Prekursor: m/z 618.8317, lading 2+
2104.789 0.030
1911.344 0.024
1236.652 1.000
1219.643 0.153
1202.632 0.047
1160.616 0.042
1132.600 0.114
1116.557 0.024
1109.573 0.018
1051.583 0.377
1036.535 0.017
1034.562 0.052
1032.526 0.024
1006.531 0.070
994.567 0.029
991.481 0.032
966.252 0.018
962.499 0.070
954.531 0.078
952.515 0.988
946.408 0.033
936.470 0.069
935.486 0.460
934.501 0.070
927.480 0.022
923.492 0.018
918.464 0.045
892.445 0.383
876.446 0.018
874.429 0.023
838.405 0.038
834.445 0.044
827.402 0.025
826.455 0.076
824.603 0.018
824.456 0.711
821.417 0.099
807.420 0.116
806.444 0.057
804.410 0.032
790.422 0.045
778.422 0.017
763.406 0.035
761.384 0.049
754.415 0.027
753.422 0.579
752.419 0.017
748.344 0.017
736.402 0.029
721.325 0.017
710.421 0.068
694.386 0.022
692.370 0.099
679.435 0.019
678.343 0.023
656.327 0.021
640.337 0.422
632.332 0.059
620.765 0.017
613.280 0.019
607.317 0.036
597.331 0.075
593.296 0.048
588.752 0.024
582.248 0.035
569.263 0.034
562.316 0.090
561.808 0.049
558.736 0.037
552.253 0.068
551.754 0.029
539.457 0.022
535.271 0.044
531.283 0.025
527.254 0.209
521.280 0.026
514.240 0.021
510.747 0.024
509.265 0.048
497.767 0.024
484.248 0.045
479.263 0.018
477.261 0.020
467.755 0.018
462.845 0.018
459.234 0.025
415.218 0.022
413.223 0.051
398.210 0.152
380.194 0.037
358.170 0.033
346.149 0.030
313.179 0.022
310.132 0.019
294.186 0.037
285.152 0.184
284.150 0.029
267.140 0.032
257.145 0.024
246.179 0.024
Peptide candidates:
- NAVQALLENHK: probable, 95%
Modified residues: none | Chemical formula: C53H89N17O17 | Precursor mass error: -10.8 ppm | Matched intensity: 51% | Bonds covered: 8 of 10 | Source protein: RhoGAP-domain-containing protein (PDIGIT_LOCUS7163, A0A9W4UEZ5)
Assignments:
267.14 → b3-H2O
285.15 → b3
398.21 → y3
467.76 → y8-H2O²⁺
484.25 → b5
527.25 → y4
561.81 → y10²⁺
597.33 → b6
640.34 → y5
710.42 → b7
753.42 → y6
806.44 → y7-H2O
824.46 → y7
934.50 → y8-H2O
935.49 → b9-H2O
936.47 → b9-NH3
952.52 → y8
1034.56 → y9-NH3
1051.58 → y9
Looks chimeric with: ETIAEVNGQFK (2+), giving b4 415.22, y5 593.30, y6 692.37, y8 892.45

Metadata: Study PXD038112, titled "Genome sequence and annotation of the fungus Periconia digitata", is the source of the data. Material from Periconia digitata was analysed. Sample conditions: strain: Y3 (CNCM I-4278); material: mycelium. Peptides were produced with trypsin as the protease. Source instrument: timsTOF Pro.